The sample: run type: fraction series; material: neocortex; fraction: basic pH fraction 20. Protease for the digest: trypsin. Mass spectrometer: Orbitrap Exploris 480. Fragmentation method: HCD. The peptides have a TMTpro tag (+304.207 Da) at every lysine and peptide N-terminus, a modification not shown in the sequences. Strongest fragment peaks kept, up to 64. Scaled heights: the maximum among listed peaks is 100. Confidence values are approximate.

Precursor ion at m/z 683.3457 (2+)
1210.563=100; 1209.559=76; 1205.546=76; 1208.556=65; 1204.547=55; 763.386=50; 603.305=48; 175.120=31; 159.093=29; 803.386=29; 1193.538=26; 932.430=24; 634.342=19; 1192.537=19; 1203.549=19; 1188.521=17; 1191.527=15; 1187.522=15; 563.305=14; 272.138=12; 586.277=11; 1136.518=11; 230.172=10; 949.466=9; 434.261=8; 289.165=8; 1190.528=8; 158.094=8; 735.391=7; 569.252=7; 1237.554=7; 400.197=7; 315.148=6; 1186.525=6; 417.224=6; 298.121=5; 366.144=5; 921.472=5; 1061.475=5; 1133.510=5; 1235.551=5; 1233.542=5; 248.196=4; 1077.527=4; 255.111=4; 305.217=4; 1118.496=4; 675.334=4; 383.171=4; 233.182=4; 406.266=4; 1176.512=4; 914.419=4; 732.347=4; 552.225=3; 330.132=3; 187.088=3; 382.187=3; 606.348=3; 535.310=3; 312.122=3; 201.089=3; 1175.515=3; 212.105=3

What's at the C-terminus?
Arginine (R).

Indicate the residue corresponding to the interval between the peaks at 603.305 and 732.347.
The difference is 129.042, which corresponds to glutamate (E), residue mass 129.043.

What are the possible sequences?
{"EEAEWQNR": "99%"}

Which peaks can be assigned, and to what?
b4 at 763.386; y4 at 603.305; y1 at 175.120; immonium W at 159.093; y6 at 803.386; y7 at 932.430; b3 at 634.342; b2 at 563.305; y2-NH3 at 272.138; y4-NH3 at 586.277; b5 at 949.466; b1 at 434.261; y2 at 289.165; y1-NH3 at 158.094; a4 at 735.391; y3-NH3 at 400.197; y3 at 417.224; a5 at 921.472; b6 at 1077.527; whole tag at 305.217; a1 at 406.266; y7-H2O at 914.419; y5 at 732.347; int EAE at 330.132; a3 at 606.348; a2 at 535.310; int EAE-H2O at 312.122